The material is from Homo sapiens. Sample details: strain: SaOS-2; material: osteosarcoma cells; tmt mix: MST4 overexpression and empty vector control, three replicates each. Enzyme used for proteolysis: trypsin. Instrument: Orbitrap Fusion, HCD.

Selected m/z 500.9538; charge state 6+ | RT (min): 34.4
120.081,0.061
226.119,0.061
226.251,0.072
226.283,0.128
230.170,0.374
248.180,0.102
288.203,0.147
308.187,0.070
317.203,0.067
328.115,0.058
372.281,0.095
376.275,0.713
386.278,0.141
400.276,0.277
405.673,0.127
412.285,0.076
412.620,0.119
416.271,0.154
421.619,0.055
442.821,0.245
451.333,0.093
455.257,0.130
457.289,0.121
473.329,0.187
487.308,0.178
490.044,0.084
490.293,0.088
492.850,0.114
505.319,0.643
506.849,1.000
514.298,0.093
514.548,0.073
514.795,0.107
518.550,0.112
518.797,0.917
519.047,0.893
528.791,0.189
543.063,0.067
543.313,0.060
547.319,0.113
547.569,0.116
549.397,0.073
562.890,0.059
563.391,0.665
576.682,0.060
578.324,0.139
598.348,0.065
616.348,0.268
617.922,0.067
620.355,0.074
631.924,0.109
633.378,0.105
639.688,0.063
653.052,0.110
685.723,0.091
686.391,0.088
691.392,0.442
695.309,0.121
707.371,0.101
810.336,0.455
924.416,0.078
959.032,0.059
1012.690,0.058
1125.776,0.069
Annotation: 376.275 (y1 +K(tmt)), 505.319 (y2 +E), 633.378 (y3 +Q), 386.278 (b3++ +(tmt)-K(tmt)LA), 442.821 (b4++ +L), 1012.690 (b5 +Q), 506.849 (b5++), 1125.776 (b6 +L), 563.391 (b6++), 631.924 (b7++ +H), 421.619 (b7+++), 653.052 (b13+++), 691.392 (b14+++ +D), 487.308 (y2-H2O), 616.348 (y3-NH3), 308.187 (y3-H2O++), 226.119 (internal-PQ), 328.115 (internal-PDD), 695.309 (internal-PDRNPD), 230.170 (intact tag)
Best hit: (tmt)-K(tmt)LALQLHPDRNPDDPQAQEK(tmt)
Certainty: almost certain
Modified residues: a TMT 6/10/11-plex tag on the N-terminus, a TMT 6/10/11-plex tag on K1 and a TMT 6/10/11-plex tag on K20
Intensity explained: 46%
Cleavages seen: 10 of 19
Protein match: DnaJ homolog subfamily B member 11 (DNAJB11, Q9UBS4)
Organism: Homo sapiens
Observed mass: 2999.679 Da